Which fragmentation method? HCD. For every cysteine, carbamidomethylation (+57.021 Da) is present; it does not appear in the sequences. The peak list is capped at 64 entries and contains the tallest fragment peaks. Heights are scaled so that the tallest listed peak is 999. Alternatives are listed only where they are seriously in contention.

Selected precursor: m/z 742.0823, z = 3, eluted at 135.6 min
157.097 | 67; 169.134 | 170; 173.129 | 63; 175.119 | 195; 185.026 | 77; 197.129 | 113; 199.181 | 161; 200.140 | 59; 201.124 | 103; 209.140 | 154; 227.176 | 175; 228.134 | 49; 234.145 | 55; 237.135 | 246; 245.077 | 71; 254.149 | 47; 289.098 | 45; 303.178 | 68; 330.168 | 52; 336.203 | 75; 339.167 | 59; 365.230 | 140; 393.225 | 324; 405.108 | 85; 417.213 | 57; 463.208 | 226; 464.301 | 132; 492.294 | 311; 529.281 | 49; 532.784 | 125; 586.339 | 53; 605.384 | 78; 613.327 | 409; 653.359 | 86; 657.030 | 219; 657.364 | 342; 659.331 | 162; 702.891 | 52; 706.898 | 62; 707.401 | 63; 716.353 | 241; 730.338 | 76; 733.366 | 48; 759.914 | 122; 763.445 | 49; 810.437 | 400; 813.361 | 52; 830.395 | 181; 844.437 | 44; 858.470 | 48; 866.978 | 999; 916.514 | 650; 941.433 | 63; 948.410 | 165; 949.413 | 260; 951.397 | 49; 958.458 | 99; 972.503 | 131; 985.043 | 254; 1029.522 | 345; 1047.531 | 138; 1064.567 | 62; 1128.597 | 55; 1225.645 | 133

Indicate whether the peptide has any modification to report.
Modifications to report: none.

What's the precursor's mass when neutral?
2223.225 Da, i.e. (m/z − 1.00728) × 3.

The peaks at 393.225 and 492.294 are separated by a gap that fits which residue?
The two peaks differ by 99.069; this matches valine (V), residue mass 99.068.

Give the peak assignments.
mz,ion
175.119,y1
1064.567,y9
532.784,y9++
653.359,y11++
702.891,y12++
759.914,y13++
810.437,y14++
866.978,y15++
916.514,y16++
985.043,y17++
657.030,y17+++
157.097,b2
393.225,b4
492.294,b5
605.384,b6
1047.531,y9-NH3
858.470,y15-NH3++
365.230,a4
464.301,a5
209.140,internal VH-CO
237.135,internal VH
336.203,internal VVH
657.364,y17+++ isotope

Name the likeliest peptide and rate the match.
GVVHVITNVLQPPANRPQER
Estimated probability: 99%